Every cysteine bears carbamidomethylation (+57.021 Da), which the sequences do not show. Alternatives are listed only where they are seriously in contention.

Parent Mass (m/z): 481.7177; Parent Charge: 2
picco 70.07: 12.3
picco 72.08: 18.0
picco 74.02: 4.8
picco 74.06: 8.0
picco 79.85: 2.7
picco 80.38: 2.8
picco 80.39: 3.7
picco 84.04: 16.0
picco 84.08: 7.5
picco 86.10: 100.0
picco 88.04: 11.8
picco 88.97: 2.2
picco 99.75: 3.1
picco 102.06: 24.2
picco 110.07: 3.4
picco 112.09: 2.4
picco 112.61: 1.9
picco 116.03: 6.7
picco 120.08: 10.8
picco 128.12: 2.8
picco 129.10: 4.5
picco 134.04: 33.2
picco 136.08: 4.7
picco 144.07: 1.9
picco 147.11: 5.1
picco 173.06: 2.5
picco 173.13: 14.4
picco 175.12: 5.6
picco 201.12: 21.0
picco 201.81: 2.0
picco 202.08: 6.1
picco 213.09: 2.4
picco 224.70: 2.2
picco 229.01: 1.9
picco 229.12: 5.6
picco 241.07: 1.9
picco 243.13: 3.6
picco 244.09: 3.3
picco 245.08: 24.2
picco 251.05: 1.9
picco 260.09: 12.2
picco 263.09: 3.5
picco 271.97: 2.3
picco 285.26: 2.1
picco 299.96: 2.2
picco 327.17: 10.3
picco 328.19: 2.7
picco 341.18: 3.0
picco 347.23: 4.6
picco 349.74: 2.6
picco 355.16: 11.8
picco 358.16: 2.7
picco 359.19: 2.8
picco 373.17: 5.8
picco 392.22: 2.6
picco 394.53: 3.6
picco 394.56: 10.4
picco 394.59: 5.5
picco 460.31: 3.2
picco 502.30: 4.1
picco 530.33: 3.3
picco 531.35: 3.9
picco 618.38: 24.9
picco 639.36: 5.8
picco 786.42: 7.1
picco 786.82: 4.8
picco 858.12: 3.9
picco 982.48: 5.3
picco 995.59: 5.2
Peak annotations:
134.04  y1 +D
263.09  y2 +E
173.06  b2 +DG
260.09  b3 +S
373.17  b4 +L
116.03  y1-H2O
245.08  y2-H2O
358.16  y3-H2O
355.16  b4-H2O
88.04  a1
173.13  SL-CO internal
201.12  SL internal
229.12  DL internal
243.13  LE internal
328.19  LVD internal
72.08  imm. V
84.04  imm. E-H2O
86.10  imm. L/I
102.06  imm. E
Sequence: DGSLVDLED, 99%
Chemical formula: C39H63N9O19; Bonds covered: 5 of 8; Protein: COX6C domain-containing protein (G4LX46); Protein's organism: Schistosoma mansoni

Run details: The sample under study is from Schistosoma mansoni. Conditions of this sample: material: esophageal fragment of adult worm; time: adult, 45 days after mouse infection. Protease for the digest: trypsin. Instrument for these spectra: Q Exactive HF.